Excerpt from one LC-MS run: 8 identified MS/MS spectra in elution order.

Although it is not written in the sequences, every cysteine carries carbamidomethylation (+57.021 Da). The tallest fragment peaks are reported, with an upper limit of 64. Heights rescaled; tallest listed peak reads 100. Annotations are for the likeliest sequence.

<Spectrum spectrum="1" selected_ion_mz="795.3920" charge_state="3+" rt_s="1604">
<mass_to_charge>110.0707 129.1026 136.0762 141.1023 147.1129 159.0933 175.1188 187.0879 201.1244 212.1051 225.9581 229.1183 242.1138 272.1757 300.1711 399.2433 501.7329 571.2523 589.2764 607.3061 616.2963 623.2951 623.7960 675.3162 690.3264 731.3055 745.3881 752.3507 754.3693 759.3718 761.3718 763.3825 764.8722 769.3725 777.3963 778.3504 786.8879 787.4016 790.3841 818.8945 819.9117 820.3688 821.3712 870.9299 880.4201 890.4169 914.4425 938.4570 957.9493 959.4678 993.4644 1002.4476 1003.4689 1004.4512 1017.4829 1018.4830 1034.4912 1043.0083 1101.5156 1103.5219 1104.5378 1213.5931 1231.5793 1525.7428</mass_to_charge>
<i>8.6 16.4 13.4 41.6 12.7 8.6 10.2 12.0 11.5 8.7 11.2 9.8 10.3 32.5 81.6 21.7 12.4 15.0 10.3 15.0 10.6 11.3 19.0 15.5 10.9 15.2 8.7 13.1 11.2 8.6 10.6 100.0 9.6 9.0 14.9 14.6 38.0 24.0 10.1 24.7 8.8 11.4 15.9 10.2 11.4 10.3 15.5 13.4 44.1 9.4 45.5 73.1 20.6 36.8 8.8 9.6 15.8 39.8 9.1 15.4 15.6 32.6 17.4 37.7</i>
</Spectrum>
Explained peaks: 175.1188 = y(1); 272.1757 = y(2); 752.3507 = y(6); 880.4201 = y(7); 1017.4829 = y(8); 1213.5931 = y(10); 607.3061 = y(10)^2; 1525.7428 = y(14); 763.3825 = y(14)^2; 870.9299 = y(16)^2; 914.4425 = y(17)^2; 957.9493 = y(18)^2; 993.4644 = y(19)^2; 1043.0083 = y(20)^2; 300.1711 = b(2); 399.2433 = b(3); 754.3693 = y(14)-H2O^2; 818.8945 = y(15)-NH3^2; 1034.4912 = y(20)-NH3^2; 938.4570 = b(9)-H2O; 242.1138 = internal PGS; 110.0707 = immonium H; 136.0762 = immonium Y; 159.0933 = immonium W; 1018.4830 = y(8) M+1
Possible identities:
* LWVASSSQPGSAPVHQTEYSPR (99%)
Error: -0.6 ppm
Backbone bonds with an ion: 12 of 21
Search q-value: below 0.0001
Residues whose order the peaks leave open: L1-W2, S7-Q8, P9-A12, P13-V14, T17-S20

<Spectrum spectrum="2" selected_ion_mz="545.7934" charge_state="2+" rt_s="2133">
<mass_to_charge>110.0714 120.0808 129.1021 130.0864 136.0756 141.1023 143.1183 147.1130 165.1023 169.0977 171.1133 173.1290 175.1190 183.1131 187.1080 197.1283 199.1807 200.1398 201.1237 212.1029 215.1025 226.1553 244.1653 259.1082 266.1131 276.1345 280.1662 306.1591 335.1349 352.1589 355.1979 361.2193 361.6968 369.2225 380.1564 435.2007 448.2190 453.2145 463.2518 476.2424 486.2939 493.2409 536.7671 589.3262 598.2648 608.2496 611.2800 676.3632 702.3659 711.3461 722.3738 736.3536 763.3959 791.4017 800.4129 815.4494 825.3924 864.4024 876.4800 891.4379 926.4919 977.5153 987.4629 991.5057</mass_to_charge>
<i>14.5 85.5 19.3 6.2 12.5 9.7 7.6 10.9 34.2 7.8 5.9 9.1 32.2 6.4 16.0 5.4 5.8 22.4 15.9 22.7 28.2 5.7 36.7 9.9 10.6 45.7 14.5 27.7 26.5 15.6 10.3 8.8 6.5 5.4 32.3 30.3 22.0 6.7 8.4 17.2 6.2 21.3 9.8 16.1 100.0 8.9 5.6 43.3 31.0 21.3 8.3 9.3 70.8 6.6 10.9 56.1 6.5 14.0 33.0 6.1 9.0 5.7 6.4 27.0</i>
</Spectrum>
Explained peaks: 147.1130 = y(1); 244.1653 = y(2); 486.2939 = y(4); 702.3659 = y(6); 815.4494 = y(7); 276.1345 = b(2); 129.1021 = y(1)-H2O; 130.0864 = y(1)-NH3; 226.1553 = y(2)-H2O; 355.1979 = y(3)-H2O; 926.4919 = y(8)-NH3; 463.2518 = y(8)-H2O^2; 259.1082 = b(2)-NH3; 361.2193 = a(3); 120.0808 = immonium F
Possible identities:
* FQISEIEPK (99%)
Error: +1.5 ppm
Backbone bonds with an ion: 5 of 8
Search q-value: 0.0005
Residues whose order the peaks leave open: F1-Q2, S4-E5, I6-E7

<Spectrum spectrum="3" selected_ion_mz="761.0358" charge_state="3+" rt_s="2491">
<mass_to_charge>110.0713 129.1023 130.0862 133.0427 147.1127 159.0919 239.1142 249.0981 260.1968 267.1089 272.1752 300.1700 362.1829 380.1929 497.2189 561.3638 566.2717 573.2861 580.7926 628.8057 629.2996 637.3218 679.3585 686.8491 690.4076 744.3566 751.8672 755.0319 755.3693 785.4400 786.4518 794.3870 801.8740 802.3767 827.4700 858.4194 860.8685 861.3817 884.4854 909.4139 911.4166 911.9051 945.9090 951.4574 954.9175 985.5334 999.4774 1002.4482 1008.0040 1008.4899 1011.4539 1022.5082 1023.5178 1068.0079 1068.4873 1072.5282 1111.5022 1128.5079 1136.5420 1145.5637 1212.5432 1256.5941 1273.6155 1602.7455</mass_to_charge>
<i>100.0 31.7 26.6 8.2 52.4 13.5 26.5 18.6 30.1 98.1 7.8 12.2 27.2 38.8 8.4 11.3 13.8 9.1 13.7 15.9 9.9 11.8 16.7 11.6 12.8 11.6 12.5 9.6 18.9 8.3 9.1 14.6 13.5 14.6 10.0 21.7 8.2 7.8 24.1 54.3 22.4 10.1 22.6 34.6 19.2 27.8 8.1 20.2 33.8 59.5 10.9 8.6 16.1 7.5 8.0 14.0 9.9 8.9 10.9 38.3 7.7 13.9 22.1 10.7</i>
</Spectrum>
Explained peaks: 147.1127 = y(1); 260.1968 = y(2); 561.3638 = y(5); 690.4076 = y(6); 827.4700 = y(7); 884.4854 = y(8); 985.5334 = y(9); 1145.5637 = y(10); 573.2861 = y(10)^2; 1273.6155 = y(11); 637.3218 = y(11)^2; 686.8491 = y(12)^2; 744.3566 = y(13)^2; 1602.7455 = y(14); 801.8740 = y(14)^2; 858.4194 = y(15)^2; 951.4574 = y(16)^2; 1008.0040 = y(17)^2; 1072.5282 = y(18)^2; 267.1089 = b(2); 380.1929 = b(3); 566.2717 = b(4); 679.3585 = b(5); 794.3870 = b(6); 909.4139 = b(7); 1008.4899 = b(8); 1136.5420 = b(9); 860.8685 = b(14)^2; 954.9175 = b(16)^2; 1011.4539 = b(17)^2; 1068.0079 = b(18)^2; 129.1023 = y(1)-H2O; 130.0862 = y(1)-NH3; 272.1752 = y(5)-H2O^2; 1256.5941 = y(11)-NH3; 628.8057 = y(11)-NH3^2; 999.4774 = y(17)-NH3^2; 249.0981 = b(2)-H2O; 362.1829 = b(3)-H2O; 945.9090 = b(16)-H2O^2; 1002.4482 = b(17)-H2O^2; 239.1142 = a(2); 755.0319 = prec-H2O^3; 755.3693 = prec-NH3^3; 300.1700 = internal IW; 110.0713 = immonium H; 133.0427 = immonium C(cam); 159.0919 = immonium W; 802.3767 = y(14)^2 M+1
Possible identities:
* HEIWLDDVQCTGHETSILK (99%)
Error: +0.5 ppm
Backbone bonds with an ion: 17 of 18
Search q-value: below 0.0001
Residues whose order the peaks leave open: T15-S16

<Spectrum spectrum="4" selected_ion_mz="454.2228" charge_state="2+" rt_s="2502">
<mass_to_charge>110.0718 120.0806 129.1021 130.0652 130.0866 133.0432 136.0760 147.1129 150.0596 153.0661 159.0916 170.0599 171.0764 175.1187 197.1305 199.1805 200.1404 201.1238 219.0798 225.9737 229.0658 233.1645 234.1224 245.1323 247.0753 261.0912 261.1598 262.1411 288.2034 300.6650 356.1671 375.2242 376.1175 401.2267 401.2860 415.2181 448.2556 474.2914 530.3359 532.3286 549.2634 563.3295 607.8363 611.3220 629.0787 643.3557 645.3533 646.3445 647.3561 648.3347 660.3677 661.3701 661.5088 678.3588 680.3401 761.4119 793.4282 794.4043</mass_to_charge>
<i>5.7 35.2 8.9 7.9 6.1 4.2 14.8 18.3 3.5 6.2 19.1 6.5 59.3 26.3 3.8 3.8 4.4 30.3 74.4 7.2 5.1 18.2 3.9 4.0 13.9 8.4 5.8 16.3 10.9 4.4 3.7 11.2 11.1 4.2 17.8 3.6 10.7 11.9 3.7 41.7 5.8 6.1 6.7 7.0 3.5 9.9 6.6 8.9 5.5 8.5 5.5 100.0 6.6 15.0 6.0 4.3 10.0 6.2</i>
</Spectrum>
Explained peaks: 175.1187 = y(1); 288.2034 = y(2); 401.2860 = y(3); 532.3286 = y(4); 661.3701 = y(5); 247.0753 = b(2); 376.1175 = b(3); 643.3557 = y(5)-H2O; 229.0658 = b(2)-H2O; 219.0798 = a(2)
Possible identities:
* DMEMLLR (99%)
Error: +0.8 ppm
Backbone bonds with an ion: 5 of 6
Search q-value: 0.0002
Residues whose order the peaks leave open: D1-M2

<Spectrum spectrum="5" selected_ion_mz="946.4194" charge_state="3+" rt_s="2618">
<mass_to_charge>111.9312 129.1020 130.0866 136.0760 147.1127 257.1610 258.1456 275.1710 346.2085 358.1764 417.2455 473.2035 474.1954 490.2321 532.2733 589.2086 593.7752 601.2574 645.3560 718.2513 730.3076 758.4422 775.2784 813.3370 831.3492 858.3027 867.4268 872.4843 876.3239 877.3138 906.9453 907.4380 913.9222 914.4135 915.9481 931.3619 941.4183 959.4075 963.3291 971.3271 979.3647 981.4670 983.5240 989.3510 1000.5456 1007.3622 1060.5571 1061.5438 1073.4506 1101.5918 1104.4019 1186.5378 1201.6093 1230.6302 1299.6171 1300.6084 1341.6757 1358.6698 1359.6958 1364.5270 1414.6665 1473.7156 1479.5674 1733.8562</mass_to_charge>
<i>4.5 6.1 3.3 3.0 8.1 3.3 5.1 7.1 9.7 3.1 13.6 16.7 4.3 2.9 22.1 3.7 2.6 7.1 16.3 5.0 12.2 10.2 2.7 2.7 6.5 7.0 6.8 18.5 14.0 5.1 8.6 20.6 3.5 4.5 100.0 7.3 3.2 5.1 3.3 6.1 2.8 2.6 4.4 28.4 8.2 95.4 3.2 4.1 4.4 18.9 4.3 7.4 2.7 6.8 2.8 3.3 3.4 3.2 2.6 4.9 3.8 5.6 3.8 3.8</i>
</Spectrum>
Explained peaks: 147.1127 = y(1); 275.1710 = y(2); 346.2085 = y(3); 417.2455 = y(4); 532.2733 = y(5); 645.3560 = y(6); 758.4422 = y(7); 872.4843 = y(8); 1000.5456 = y(9); 1101.5918 = y(10); 1230.6302 = y(11); 1473.7156 = y(13); 867.4268 = y(15)^2; 915.9481 = y(16)^2; 981.4670 = y(17)^2; 589.2086 = b(5); 718.2513 = b(6); 775.2784 = b(7); 876.3239 = b(8); 1007.3622 = b(9); 1104.4019 = b(10); 1364.5270 = b(12); 1479.5674 = b(13); 129.1020 = y(1)-H2O; 130.0866 = y(1)-NH3; 257.1610 = y(2)-H2O; 258.1456 = y(2)-NH3; 983.5240 = y(9)-NH3; 1341.6757 = y(12)-NH3; 906.9453 = y(16)-H2O^2; 907.4380 = y(16)-NH3^2; 858.3027 = b(8)-H2O; 989.3510 = b(9)-H2O; 979.3647 = a(9); 358.1764 = internal PPY; 473.2035 = internal PPYD; 601.2574 = internal PPYDQ; 730.3076 = internal PPYDQE; 136.0760 = immonium Y
Possible identities:
* KDDDDEGTMPPYDQETQNLIDAAQK (99%)
Error: +0.7 ppm
Backbone bonds with an ion: 19 of 24
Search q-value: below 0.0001
Residues whose order the peaks leave open: K1-D5, P11-Y12

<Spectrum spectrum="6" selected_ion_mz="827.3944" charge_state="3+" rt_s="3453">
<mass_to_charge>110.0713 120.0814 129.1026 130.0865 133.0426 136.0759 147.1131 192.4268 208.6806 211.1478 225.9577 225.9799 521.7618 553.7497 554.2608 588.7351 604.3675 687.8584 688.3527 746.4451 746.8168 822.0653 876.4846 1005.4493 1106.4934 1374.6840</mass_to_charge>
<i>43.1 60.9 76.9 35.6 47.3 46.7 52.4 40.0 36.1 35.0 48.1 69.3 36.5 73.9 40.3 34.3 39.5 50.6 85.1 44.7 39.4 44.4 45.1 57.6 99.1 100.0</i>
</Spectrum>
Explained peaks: 147.1131 = y(1); 604.3675 = y(6); 746.4451 = y(8); 1374.6840 = y(13); 687.8584 = y(13)^2; 1005.4493 = b(8); 1106.4934 = b(9); 553.7497 = b(9)^2; 746.8168 = b(12)^2; 129.1026 = y(1)-H2O; 130.0865 = y(1)-NH3; 120.0814 = immonium F; 133.0426 = immonium C(cam)
Possible identities:
* SRPEEFCVTPECIEAAGSILSK (90%)
Error: -4.4 ppm
Backbone bonds with an ion: 6 of 21
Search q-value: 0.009
Residues whose order the peaks leave open: S1-V8, P10-C12, I13-E14, G17-S21

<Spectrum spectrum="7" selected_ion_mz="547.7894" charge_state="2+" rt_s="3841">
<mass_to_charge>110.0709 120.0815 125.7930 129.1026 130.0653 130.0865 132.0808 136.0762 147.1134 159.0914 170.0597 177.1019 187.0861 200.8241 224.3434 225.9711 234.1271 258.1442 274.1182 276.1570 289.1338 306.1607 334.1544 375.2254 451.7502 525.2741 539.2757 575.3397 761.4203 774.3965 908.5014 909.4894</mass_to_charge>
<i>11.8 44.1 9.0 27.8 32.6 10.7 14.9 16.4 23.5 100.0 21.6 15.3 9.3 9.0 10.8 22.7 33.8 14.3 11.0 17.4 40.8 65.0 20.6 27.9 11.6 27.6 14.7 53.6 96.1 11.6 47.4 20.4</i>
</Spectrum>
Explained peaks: 147.1134 = y(1); 276.1570 = y(2); 375.2254 = y(3); 575.3397 = y(5); 761.4203 = y(6); 908.5014 = y(7); 334.1544 = b(2); 129.1026 = y(1)-H2O; 130.0865 = y(1)-NH3; 258.1442 = y(2)-H2O; 306.1607 = a(2); 539.2757 = prec-NH3^2; 274.1182 = internal WS; 120.0815 = immonium F; 159.0914 = immonium W
Possible identities:
* WFWSIVEK (99%)
Error: +4.2 ppm
Backbone bonds with an ion: 6 of 7
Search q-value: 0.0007
Residues whose order the peaks leave open: S4-I5

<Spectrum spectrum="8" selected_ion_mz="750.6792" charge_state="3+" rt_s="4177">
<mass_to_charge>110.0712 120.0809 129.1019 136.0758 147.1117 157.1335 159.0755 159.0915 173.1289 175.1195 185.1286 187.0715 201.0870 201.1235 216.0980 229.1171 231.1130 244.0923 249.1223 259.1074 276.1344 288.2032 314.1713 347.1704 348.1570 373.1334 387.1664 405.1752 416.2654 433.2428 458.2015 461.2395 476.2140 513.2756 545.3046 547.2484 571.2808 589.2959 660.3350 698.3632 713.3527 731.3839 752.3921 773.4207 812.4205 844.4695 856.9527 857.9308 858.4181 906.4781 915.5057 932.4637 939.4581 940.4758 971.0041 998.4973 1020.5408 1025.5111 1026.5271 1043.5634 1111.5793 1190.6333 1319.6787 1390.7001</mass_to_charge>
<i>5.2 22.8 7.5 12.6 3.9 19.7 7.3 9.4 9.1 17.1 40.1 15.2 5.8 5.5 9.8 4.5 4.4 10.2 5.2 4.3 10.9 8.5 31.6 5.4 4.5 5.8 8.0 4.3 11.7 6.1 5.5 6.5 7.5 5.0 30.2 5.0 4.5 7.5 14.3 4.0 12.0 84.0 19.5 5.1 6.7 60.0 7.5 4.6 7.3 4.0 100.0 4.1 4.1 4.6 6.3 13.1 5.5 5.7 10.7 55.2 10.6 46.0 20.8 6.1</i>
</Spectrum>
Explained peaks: 175.1195 = y(1); 713.3527 = y(5); 812.4205 = y(6); 998.4973 = y(7); 1111.5793 = y(8); 698.3632 = y(11)^2; 857.9308 = y(14)^2; 939.4581 = y(15)^2; 187.0715 = b(2); 244.0923 = b(3); 373.1334 = b(4); 159.0755 = a(2); 216.0980 = a(3); 110.0712 = immonium H; 120.0809 = immonium F; 136.0758 = immonium Y; 159.0915 = immonium W
Possible identities:
* DAGEYGFDNGIIWVTWHNR (90%)
Error: -5.9 ppm
Backbone bonds with an ion: 10 of 18
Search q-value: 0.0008
Residues whose order the peaks leave open: D1-A2, G6-D8, N9-I11, T15-N18

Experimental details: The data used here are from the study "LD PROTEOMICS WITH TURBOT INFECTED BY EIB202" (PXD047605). The specimen is from Scophthalmus maximus. Experimental condition: material: liver lipid droplets; time: 48 hours post-injection; treatment: PBS injection (control). The protein sample was treated with trypsin for digestion. How were the spectra acquired? On Q Exactive HF, using HCD.